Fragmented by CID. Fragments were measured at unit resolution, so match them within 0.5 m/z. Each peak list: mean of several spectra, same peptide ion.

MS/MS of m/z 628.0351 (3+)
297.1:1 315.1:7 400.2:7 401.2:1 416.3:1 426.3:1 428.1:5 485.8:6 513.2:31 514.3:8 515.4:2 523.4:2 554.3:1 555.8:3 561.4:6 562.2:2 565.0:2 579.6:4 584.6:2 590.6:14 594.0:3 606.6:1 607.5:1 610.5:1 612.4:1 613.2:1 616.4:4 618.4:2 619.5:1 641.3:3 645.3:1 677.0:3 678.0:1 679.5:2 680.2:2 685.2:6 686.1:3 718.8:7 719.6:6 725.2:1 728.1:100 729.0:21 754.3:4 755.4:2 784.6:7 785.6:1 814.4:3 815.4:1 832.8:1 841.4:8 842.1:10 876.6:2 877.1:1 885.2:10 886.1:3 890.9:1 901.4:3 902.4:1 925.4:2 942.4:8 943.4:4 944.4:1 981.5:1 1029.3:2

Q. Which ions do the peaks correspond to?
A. y5 at 513.2, y6 +Q at 641.3, y7 +L at 754.3, y8 +F at 901.4, y12²⁺ at 679.5, y13²⁺ +P at 728.1, y14²⁺ +L at 784.6, y15²⁺ +N at 841.4, y16²⁺ +S at 885.2, y16³⁺ at 590.6, b3 +ISN at 315.1, b4 +L at 428.1, b10²⁺ at 565.0, a4 at 400.2, y5 M+1 at 514.3, y7 M+1 at 755.4, y8 M+1 at 902.4

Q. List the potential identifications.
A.
  ISNLPTVKKFLQPGSPR (confident)

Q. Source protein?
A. Glutathione S-transferase A1 (GSTA1, P08263), residues 188 to 204; the same sequence is also encoded elsewhere (other genes: 2).

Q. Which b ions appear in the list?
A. b3, b4 and b10.

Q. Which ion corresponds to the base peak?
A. Peak m/z 728.1 -> y13²⁺: the last 13 residues (PTVKKFLQPGSPR), charge 2+.

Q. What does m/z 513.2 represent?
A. The ion at m/z 513.2 is y5, corresponding to the last 5 residues (PGSPR), charge 1+.